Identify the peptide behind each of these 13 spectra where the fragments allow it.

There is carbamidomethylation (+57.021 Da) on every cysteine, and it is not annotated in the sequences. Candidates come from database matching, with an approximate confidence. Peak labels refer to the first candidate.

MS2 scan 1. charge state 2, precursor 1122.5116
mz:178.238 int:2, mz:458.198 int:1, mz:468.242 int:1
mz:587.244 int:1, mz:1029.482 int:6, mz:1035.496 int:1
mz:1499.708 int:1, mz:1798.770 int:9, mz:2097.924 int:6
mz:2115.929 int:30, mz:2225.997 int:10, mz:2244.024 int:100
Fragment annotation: 468.242 (y4+) | 1499.708 (y14+) | 1029.482 (y19++) | 458.198 (b4+) | 587.244 (b5+) | 2097.924 (b20+) | 2244.024 (p+)
Putative IDs:
1. ADRDEASPYAAMLAAQDVAEK with a sodium ion in place of a proton (+21.982 Da) (unlocalised) [possible]

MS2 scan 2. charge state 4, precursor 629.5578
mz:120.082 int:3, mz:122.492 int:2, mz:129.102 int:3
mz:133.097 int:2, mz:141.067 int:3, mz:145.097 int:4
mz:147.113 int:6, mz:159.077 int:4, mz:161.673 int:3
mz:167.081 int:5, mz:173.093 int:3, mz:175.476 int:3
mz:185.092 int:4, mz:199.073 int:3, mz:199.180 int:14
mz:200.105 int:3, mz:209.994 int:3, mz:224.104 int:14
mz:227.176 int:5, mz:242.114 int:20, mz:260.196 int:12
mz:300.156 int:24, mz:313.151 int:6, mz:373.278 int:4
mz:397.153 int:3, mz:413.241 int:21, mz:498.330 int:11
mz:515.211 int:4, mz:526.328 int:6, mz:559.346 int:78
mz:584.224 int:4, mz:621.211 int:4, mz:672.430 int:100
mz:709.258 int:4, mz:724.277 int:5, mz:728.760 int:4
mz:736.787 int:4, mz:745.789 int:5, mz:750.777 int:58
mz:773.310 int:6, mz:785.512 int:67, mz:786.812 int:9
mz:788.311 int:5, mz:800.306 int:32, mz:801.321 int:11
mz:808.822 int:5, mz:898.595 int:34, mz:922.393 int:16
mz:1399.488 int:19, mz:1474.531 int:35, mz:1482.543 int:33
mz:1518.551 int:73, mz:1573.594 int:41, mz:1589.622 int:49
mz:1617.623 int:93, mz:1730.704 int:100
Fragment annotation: 147.113 (y1+) | 260.196 (y2+) | 373.278 (y3+) | 559.346 (y5+) | 672.430 (y6+) | 785.512 (y7+) | 898.595 (y8+) | 159.077 (b2+) | 1518.551 (b16+) | 1617.623 (b17+) | 1730.704 (b18+) | 129.102 (y1-H2O+) | 141.067 (b2-H2O+) | 242.114 (b3-H2O+) | 313.151 (b4-H2O+) | 1399.488 (b15-H2O+) | 1589.622 (a17+) | 145.097 (int TA-CO) | 173.093 (int TA) | 199.180 (int LL-CO) | 200.105 (int AQ) | 227.176 (int LL) | 300.156 (int IGE) | 413.241 (int LIGE)
Putative IDs:
1. ASTAQDDATGDGTTSTVLLIGELLK with a calcium ion in place of two protons (+37.947 Da); the site is not settled [possible]

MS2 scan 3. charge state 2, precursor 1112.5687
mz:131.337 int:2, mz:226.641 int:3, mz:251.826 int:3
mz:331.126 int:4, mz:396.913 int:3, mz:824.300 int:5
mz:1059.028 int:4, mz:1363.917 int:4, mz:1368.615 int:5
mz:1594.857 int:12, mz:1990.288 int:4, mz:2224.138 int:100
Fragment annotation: 1594.857 (y16+) | 331.126 (b3+) | 824.300 (b8+) | 1368.615 (b14+) | 2224.138 (p+)
Putative IDs:
1. SQDAEVGDGTTSVVILAGELLK with a sodium ion in place of a proton (+21.982 Da); the site is not settled [possible]

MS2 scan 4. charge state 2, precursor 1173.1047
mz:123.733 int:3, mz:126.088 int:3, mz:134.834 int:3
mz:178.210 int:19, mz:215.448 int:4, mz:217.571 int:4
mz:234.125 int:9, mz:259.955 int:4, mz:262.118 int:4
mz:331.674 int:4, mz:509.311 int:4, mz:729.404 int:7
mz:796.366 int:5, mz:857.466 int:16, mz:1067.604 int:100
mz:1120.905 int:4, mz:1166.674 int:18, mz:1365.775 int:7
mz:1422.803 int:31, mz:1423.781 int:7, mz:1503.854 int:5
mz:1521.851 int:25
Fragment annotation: 729.404 (y7+) | 857.466 (y9+) | 1067.604 (y11+) | 1166.674 (y12+) | 1365.775 (y14+) | 1422.803 (y15+) | 1521.851 (y16+) | 262.118 (b2+) | 234.125 (a2+) | 509.311 (int PLGAGI)
Putative IDs:
1. NFYGGN(+0.98)GIVGAQVPLGAGIGFAHK [probable]

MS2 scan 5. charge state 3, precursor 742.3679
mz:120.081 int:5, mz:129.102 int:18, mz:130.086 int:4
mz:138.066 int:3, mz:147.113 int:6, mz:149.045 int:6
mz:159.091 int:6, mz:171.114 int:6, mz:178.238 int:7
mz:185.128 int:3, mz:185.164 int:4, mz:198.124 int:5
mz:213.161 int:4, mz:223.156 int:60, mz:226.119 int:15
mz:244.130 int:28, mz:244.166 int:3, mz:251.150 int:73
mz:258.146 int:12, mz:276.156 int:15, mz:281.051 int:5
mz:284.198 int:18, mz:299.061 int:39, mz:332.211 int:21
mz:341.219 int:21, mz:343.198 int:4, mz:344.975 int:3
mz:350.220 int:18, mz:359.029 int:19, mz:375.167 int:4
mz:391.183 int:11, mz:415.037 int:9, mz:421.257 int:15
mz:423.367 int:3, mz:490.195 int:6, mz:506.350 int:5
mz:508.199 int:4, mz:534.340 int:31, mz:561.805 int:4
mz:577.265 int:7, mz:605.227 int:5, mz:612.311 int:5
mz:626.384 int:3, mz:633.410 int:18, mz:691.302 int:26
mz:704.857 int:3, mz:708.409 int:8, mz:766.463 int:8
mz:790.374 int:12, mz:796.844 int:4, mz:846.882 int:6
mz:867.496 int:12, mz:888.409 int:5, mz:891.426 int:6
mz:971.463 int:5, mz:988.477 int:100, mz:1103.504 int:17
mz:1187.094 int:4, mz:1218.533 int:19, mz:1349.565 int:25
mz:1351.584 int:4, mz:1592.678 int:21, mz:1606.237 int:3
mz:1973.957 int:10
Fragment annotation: 147.113 (y1+) | 276.156 (y2+) | 391.183 (y3+) | 577.265 (y4+) | 691.302 (y5+) | 790.374 (y6+) | 891.426 (y7+) | 988.477 (y8+) | 1103.504 (y9+) | 1218.533 (y10+) | 1349.565 (y11+) | 1592.678 (y13+) | 796.844 (y13++) | 251.150 (b2+) | 350.220 (b3+) | 421.257 (b4+) | 534.340 (b5+) | 633.410 (b6+) | 561.805 (b10++) | 129.102 (y1-H2O+) | 130.086 (y1-NH3+) | 258.146 (y2-H2O+) | 332.211 (b3-H2O+) | 223.156 (a2+) | 171.114 (int VA) | 185.128 (int AL) | 185.164 (int LV-CO) | 213.161 (int LV) | 244.130 (int N(+0.98)K) | 284.198 (int LVA) | 343.198 (int VN(+0.98)K) | 490.195 (int N(+0.98)KMD) | 159.091 (imm(W))
Putative IDs:
1. HLVALVN(+0.98)KMDDPTVNWDEK [probable]

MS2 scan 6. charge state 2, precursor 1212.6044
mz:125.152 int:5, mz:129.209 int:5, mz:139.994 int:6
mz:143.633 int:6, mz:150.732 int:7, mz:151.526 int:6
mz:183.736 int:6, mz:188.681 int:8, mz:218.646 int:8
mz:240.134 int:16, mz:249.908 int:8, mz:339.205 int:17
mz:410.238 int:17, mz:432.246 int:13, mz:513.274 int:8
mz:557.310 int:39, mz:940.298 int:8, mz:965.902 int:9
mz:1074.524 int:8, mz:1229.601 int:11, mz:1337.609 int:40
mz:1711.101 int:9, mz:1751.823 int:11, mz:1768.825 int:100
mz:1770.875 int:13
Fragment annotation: 432.246 (y4+) | 1768.825 (y16+) | 240.134 (b3+) | 339.205 (b4+) | 410.238 (b5+) | 557.310 (b6+) | 1751.823 (y16-NH3+)
Putative IDs:
1. PAAVAFVPISGWHGDNMLEPSTK [probable]

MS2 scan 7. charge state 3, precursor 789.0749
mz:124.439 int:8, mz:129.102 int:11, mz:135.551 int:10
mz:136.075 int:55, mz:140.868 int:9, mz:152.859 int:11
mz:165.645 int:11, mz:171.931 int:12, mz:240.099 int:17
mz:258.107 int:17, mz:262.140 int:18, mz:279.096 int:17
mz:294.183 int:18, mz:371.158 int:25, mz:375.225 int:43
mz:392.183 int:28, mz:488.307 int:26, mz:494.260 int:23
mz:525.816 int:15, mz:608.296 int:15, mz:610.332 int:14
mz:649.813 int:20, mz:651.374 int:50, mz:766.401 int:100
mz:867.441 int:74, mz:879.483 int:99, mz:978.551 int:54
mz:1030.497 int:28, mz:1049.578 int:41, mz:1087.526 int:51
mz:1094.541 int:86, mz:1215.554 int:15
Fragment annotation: 262.140 (y2+) | 375.225 (y3+) | 488.307 (y4+) | 651.374 (y5+) | 766.401 (y6+) | 879.483 (y7+) | 978.551 (y8+) | 1049.578 (y9+) | 610.332 (b5+) | 867.441 (b8+) | 1030.497 (b9+) | 1087.526 (b10+) | 608.296 (b11++) | 129.102 (y1-H2O+) | 649.813 (b12-H2O++) | 258.107 (int AAD) | 279.096 (int DY) | 392.183 (int LN(+0.98)Y) | 136.075 (imm(Y))
Putative IDs:
1. VPLHYAADYGQTAVLN(+0.98)YLLDK [confident]

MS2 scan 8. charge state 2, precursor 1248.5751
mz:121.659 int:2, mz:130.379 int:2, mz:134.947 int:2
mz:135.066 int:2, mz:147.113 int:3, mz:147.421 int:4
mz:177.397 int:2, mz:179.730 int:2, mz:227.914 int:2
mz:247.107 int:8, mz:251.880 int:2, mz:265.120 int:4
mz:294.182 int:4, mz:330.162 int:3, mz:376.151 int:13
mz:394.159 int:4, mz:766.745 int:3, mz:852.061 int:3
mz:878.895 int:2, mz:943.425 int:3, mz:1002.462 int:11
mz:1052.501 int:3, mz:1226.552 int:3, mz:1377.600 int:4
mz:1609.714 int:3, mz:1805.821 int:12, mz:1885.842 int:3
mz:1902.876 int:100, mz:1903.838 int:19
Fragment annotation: 147.113 (y1+) | 294.182 (y2+) | 1377.600 (y12+) | 1805.821 (y16+) | 1902.876 (y17+) | 1002.462 (y18++) | 265.120 (b2+) | 394.159 (b3+) | 1885.842 (y17-NH3+) | 943.425 (y17-NH3++) | 247.107 (b2-H2O+) | 376.151 (b3-H2O+)
Putative IDs:
1. YTEVTPPTMVQTQCEGGSTLFK + a sodium ion in place of a proton (+21.982 Da) (site open) [possible]

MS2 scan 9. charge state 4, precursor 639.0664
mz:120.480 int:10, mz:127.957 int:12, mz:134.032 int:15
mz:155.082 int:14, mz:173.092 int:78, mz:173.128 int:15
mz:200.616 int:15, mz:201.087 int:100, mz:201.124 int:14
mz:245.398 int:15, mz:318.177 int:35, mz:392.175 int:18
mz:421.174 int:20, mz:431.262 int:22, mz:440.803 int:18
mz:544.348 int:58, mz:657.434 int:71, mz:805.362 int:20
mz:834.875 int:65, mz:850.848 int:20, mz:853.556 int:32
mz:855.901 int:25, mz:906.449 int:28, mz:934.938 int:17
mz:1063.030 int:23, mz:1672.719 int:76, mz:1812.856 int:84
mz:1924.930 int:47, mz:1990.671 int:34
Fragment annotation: 318.177 (y3+) | 431.262 (y4+) | 544.348 (y5+) | 657.434 (y6+) | 853.556 (y8+) | 855.901 (y15++) | 1924.930 (y17+) | 1063.030 (y19++) | 201.087 (b2+) | 173.092 (a2+) | 173.128 (int SL-CO) | 201.124 (int SL)
Putative IDs:
1. AELDSLLTDETLSNCPVLILGNK with a calcium ion in place of two protons (+37.947 Da); the site is not settled [possible]

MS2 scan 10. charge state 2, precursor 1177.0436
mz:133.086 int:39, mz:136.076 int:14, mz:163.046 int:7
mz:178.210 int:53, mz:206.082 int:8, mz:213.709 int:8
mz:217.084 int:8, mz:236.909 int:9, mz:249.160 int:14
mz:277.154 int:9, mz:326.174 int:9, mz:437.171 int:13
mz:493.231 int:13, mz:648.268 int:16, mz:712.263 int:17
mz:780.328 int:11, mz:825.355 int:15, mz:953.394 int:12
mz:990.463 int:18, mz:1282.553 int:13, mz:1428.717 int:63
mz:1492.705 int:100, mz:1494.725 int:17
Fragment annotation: 712.263 (y5+) | 825.355 (y6+) | 953.394 (y7+) | 1282.553 (y10+) | 1492.705 (y12+) | 277.154 (b2+) | 493.231 (b4+) | 648.268 (y5-CH4SO+) | 249.160 (a2+) | 217.084 (int DT) | 136.076 (imm(Y))
Putative IDs:
1. LYDTYGFPIDLTQLM(+15.99)CEEK via the M+1 peak [probable]

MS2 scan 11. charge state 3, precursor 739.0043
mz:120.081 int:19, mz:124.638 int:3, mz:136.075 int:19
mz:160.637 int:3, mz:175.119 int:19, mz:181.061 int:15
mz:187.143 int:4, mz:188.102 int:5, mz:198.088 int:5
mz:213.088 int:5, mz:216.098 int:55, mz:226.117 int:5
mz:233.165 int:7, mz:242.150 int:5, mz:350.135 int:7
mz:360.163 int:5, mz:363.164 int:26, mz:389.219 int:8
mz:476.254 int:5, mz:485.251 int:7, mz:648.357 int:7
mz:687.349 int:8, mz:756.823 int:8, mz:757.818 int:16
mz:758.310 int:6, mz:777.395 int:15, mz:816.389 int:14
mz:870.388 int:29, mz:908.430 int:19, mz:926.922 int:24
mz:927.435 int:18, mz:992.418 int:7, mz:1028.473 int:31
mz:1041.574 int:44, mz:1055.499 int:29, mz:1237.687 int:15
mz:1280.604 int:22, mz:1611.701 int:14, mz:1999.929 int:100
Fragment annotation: 175.119 (y1+) | 485.251 (y3+) | 687.349 (y5+) | 816.389 (y6+) | 756.823 (y12++) | 1611.701 (y13+) | 870.388 (y14++) | 926.922 (y15++) | 1999.929 (y16+) | 216.098 (b2+) | 363.164 (b3+) | 476.254 (b4+) | 1055.499 (y17-H2O++) | 198.088 (b2-H2O+) | 188.102 (a2+) | 242.150 (int LQ) | 389.219 (int QFL) | 120.081 (imm(F)) | 136.075 (imm(Y))
Putative IDs:
1. SQFLQVFNNSPDETTFYR, carrying a sodium ion in place of a proton (+21.982 Da) at an undetermined site [probable]

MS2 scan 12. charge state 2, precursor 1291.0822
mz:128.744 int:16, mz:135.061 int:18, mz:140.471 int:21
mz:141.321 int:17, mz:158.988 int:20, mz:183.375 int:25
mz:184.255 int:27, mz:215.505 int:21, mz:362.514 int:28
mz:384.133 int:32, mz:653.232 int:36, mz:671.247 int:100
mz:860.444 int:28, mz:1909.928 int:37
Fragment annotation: 1909.928 (y17+) | 384.133 (b3+) | 671.247 (b6+) | 653.232 (b6-H2O+)
Putative IDs:
1. DMHGETPYEIMFGPDICGPGTKK via the M+1 peak [possible]

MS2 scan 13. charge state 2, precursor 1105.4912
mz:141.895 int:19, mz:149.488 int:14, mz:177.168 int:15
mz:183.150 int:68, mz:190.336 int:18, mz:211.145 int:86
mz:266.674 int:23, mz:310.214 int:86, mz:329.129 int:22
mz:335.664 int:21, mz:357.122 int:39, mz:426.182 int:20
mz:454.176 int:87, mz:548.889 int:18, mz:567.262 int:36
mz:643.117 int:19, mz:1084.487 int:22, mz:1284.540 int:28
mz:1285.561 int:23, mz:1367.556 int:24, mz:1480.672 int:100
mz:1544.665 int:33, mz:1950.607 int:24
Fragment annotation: 1284.540 (y11+) | 1544.665 (y13+) | 357.122 (b3+) | 454.176 (b4+) | 567.262 (b5+) | 329.129 (a3+) | 426.182 (a4+) | 310.214 (int VPL)
Putative IDs:
1. CN(-17.03)VPLVLM(+15.99)NSFNTDDDTQK [possible]

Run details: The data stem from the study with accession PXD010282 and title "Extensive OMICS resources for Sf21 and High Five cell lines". Species in the dataset: Spodoptera frugiperda and Trichoplusia ni. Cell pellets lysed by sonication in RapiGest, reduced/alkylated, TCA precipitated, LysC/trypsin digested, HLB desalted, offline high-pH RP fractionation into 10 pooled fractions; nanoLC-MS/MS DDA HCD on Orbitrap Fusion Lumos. Digestion of the proteins employed trypsin. The peak lists were processed by MaxQuant, which moves fragments of known charge to their 1+ m/z.